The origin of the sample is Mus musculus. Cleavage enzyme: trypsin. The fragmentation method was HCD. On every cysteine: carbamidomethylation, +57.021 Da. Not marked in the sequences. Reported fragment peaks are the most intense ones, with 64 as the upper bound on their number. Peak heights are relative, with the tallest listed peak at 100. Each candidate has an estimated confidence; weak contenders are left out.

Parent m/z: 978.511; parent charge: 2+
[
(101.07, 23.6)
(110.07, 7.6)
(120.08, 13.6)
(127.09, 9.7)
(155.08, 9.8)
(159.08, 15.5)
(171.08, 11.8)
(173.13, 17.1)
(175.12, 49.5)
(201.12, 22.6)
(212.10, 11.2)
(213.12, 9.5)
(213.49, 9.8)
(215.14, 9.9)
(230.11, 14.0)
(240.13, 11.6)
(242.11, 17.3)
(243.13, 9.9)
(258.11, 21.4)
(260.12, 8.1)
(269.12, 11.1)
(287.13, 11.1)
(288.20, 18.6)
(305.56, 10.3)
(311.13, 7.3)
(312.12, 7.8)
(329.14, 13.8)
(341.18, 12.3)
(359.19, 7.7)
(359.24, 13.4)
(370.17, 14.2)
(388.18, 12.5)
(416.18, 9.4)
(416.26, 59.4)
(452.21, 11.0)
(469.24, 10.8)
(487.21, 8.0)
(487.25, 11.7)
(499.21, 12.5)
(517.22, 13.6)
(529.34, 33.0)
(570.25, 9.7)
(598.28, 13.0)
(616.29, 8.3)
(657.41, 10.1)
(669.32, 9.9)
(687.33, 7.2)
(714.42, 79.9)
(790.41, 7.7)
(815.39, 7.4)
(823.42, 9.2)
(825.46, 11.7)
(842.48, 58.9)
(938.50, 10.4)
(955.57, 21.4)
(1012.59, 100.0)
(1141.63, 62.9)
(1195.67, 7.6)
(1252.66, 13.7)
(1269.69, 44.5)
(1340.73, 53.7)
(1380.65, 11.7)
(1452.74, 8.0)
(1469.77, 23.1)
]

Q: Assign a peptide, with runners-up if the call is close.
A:
* VTGTQEAQEGLQGQLGALR - 0.99

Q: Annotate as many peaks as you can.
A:
ion	m/z
y1	175.12
y2	288.20
y3	359.24
y4	416.26
y5	529.34
y6	657.41
y7	714.42
y8	842.48
y9	955.57
y10	1012.59
y11	1141.63
y12	1269.69
y13	1340.73
y14	1469.77
b2	201.12
b4	359.19
b5	487.25
b6	616.29
b7	687.33
b8	815.39
y8-NH3	825.46
y12-NH3	1252.66
y14-NH3	1452.74
y15-H2O^2+	790.41
b3-H2O	240.13
b4-H2O	341.18
b5-H2O	469.24
b6-H2O	598.28
b7-H2O	669.32
a2	173.13
TG internal	159.08
TQ-H2O internal	212.10
TQ internal	230.11
TGT-H2O internal	242.11
QE internal	258.11
TGT internal	260.12
GTQ-H2O internal	269.12
GTQ internal	287.13
QEA-H2O internal	311.13
QEA internal	329.14
TGTQ internal	388.18
GTQE internal	416.18
imm(Q)	101.07

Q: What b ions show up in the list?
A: b2, b4, b5, b6, b7 and b8.

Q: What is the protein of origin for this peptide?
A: Myocilin (Myoc, O70624), residues 93 to 111 (other genes whose proteins hold it: 1).

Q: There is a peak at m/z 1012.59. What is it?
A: m/z 1012.59, ion y10, the last 10 residues (GLQGQLGALR), charge 1+.